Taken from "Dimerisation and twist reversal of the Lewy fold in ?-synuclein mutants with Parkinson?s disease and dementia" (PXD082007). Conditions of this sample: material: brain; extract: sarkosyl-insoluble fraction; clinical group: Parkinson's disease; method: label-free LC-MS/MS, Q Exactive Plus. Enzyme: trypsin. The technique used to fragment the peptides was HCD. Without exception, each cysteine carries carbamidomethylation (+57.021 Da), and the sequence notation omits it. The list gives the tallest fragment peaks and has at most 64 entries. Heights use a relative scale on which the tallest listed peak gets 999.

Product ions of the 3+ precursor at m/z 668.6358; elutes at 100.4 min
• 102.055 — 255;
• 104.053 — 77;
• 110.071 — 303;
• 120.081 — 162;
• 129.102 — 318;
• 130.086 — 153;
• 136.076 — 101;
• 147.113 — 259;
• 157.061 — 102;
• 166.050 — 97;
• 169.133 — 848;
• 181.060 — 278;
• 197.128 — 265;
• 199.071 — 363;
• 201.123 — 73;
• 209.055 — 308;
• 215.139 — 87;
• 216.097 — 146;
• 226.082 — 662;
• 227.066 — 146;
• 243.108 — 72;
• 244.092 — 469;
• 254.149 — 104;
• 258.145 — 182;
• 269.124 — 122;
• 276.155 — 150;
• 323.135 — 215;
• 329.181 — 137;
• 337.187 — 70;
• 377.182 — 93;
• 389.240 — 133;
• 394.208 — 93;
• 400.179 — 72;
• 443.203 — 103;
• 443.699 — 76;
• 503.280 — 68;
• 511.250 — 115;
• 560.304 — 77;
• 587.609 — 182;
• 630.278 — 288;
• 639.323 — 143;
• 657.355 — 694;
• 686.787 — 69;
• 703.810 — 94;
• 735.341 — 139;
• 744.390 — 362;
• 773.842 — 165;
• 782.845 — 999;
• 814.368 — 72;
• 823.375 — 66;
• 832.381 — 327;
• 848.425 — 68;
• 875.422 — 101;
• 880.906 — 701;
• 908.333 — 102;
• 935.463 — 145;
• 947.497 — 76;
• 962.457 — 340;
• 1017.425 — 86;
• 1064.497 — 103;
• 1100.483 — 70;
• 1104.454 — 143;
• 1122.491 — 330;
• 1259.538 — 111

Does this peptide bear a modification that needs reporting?
None.

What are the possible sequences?
1. ENPVGTFHCSMSPGNLEK (confidence 0.99)

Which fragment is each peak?
  102.055 a1
  104.053 imm M
  110.071 imm H
  120.081 imm F
  129.102 y1-H2O
  130.086 y1-NH3
  147.113 y1
  169.133 int PV-CO
  197.128 int PV
  216.097 a2
  226.082 b2-H2O
  227.066 b2-NH3
  244.092 b2
  254.149 int PVG
  258.145 y2-H2O
  269.124 int PGN
  276.155 y2
  323.135 b3-H2O
  329.181 y6++
  389.240 y3
  443.203 int GTFH
  503.280 y4
  511.250 int PGNLE
  560.304 y5
  587.609 y16+++
  630.278 y11++
  639.323 int PVGTFH
  657.355 y6
  703.810 y12++
  744.390 y7
  773.842 y14-H2O++
  782.845 y14++
  823.375 y15-H2O++
  832.381 y15++
  875.422 y8
  880.906 y16++
  962.457 y9
  1122.491 y10
  1259.538 y11